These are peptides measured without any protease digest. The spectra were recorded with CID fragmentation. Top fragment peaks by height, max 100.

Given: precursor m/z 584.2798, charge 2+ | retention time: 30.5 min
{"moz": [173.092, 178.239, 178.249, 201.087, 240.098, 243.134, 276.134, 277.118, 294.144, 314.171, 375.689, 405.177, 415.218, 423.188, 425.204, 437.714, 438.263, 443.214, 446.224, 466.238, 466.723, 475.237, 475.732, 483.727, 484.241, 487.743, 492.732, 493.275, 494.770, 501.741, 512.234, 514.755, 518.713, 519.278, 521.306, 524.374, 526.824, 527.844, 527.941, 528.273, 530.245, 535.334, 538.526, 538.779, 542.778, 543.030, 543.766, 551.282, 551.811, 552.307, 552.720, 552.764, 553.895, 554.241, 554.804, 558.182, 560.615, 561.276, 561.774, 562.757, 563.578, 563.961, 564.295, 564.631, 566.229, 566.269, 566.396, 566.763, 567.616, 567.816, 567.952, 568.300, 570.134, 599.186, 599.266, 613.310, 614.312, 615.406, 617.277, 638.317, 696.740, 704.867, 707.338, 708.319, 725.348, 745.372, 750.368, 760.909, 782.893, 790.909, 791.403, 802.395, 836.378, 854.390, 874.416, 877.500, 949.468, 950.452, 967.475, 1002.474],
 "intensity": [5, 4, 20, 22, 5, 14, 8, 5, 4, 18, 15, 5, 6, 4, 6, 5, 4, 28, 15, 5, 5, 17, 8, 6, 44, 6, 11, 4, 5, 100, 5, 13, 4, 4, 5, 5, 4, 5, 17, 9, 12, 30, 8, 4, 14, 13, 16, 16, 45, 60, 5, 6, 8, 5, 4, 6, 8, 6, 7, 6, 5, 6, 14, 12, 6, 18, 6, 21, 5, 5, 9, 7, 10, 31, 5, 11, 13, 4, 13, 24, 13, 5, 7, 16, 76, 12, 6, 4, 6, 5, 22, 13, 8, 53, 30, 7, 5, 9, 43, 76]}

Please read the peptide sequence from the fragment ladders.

A neutral mass of 1166.545 Da follows from the precursor at m/z 584.2798 with charge 2+.

Reading the y ions from the C-terminus, with water plus a proton (19.018) as the start:
y2 294.144: +275.126 = a gap consistent with F + Q, or K + M(+15.99)
y3 423.188: +129.044 = E
y4 551.282: +128.094 = K
y5 638.317: +87.035 = S
y6 725.348: +87.031 = S
y7 854.390: +129.042 = E
y8 967.475: +113.085 = L/I
Step from the final y ion to the whole peptide (MH+): 200.08 = a gap consistent with A + E, or C + P

b series | from N-terminus | start H+ (1.007):
b2 201.087: +200.080 = a gap consistent with A + E, or C + P
b3 314.171: +113.084 = L/I
b4 443.214: +129.043 = E
b5 530.245: +87.031 = S
b6 617.277: +87.032 = S
b7 745.372: +128.095 = K
b8 874.416: +129.044 = E
b9 1002.474: +128.058 = Q
Last b ion to MH+ minus water: 147.07 = F

These singly charged ions give only part of the sequence: [200.080 Da]LESSKEQF. I and L are not distinguished.

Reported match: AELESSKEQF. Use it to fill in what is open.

AE accounts for the 200.080 gap (calc. 200.080).
The peptide's calculated mass is 1166.546 Da.

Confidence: almost certain, 99%
Ion assignments:
- y_2, 294.144
- y_3, 423.188
- y_4, 551.282
- y_5, 638.317
- y_6, 725.348
- y_7, 854.390
- y_8, 967.475
- y_8^2, 484.241
- b_2, 201.087
- b_3, 314.171
- b_4, 443.214
- b_5, 530.245
- b_6, 617.277
- b_7, 745.372
- b_8, 874.416
- b_8^2, 437.714
- b_9, 1002.474
- b_9^2, 501.741
- y_2-H2O, 276.134
- y_2-NH3, 277.118
- y_3-H2O, 405.177
- y_6-H2O, 707.338
- y_6-NH3, 708.319
- y_7-H2O, 836.378
- y_8-H2O, 949.468
- y_8-NH3, 950.452
- y_8-H2O^2, 475.237
- y_8-NH3^2, 475.732
- b_4-H2O, 425.204
- b_5-H2O, 512.234
- b_6-H2O, 599.266
- b_9-H2O^2, 492.732
- a_2, 173.092
- a_4, 415.218
- internal EL, 243.134